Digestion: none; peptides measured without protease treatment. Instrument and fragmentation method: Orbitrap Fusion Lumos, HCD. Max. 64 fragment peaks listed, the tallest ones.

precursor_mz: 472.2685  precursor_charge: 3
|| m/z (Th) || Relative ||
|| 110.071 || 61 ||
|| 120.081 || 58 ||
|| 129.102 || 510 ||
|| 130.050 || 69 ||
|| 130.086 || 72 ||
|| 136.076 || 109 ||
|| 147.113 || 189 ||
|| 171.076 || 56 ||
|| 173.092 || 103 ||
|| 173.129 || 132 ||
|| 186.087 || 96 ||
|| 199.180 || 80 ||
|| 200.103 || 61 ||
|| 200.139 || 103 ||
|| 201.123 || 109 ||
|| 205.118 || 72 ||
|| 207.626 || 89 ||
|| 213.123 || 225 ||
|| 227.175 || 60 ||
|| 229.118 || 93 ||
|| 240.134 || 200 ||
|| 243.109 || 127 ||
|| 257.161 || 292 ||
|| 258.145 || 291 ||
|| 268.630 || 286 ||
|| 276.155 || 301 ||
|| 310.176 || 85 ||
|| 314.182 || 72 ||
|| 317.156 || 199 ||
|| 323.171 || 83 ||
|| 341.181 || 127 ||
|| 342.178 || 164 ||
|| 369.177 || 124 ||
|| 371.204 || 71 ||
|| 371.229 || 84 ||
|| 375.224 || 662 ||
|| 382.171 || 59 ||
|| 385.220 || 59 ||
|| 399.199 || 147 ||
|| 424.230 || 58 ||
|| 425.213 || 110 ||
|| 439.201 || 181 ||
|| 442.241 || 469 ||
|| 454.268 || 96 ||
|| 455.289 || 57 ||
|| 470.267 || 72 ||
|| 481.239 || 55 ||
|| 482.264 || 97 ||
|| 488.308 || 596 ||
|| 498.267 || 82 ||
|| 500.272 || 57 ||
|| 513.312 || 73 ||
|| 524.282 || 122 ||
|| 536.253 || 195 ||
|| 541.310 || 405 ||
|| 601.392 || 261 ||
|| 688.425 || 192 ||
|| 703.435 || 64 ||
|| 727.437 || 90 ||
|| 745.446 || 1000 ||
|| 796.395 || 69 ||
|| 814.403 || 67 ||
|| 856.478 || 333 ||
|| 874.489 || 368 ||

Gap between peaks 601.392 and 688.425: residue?
Measured gap 87.033 versus residue mass 87.032: a match to serine (S).

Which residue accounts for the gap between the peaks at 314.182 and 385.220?
Observed 71.038, residue mass 71.037, matched to alanine (A).

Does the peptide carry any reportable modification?
No modifications to list.

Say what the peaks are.
147.113	y1 +K
276.155	y2 +E
375.224	y3 +V
488.308	y4 +I
601.392	y5 +L
688.425	y6 +S
745.446	y7 +G
874.489	y8 +E
200.139	b2 +AK
314.182	b3 +N
385.220	b4 +A
442.241	b5 +G
541.310	b6 +V
814.403	b9 +EGS
129.102	y1-18
130.086	y1-17
258.145	y2-18
727.437	y7-18
856.478	y8-18
424.230	b5-18
425.213	b5-17
524.282	b6-17
796.395	b9-18
513.312	a6
173.129	internal-SL-28
186.087	internal-NA
199.180	internal-LI-28
201.123	internal-SL
227.175	internal-LI
229.118	internal-VE
243.109	internal-NAG
342.178	internal-NAGV
371.204	internal-KNAG
371.229	internal-GSLI
455.289	internal-LIVE

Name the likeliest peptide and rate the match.
AKNAGVEGSLIVEK - 99%

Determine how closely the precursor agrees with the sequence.
Expected m/z 472.2682; deviation +0.7 ppm.

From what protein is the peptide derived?
60 kDa heat shock protein, mitochondrial (HSPD1, P10809), residues 480 to 493.